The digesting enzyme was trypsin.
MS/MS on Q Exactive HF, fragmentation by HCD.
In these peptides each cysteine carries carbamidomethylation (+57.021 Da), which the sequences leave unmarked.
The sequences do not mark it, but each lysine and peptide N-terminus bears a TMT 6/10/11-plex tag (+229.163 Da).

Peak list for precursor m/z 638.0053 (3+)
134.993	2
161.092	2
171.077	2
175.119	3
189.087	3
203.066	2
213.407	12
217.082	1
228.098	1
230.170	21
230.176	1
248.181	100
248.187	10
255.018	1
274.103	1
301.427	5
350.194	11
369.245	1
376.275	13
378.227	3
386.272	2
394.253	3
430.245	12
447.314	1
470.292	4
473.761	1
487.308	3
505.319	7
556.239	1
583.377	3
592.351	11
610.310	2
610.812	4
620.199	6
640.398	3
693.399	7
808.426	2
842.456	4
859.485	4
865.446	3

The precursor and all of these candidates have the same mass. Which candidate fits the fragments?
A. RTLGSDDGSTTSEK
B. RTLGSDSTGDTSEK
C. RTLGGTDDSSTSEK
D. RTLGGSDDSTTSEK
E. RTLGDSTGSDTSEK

Answer: B

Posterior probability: 0.99
Peak identities:
mz,ion
376.28,y1 +K
505.32,y2 +E
592.35,y3 +S
693.40,y4 +T
808.43,y5 +D
865.45,y6 +G
386.27,b1 +R
859.49,b6
430.25,b6(2+)
473.76,b7(2+) +S
610.31,b10(2+) +TGD
487.31,y2-H2O
470.29,b2-NH3
583.38,b3-NH3
640.40,b4-NH3
842.46,b6-NH3
274.10,internal TGD
230.17,cleaved tag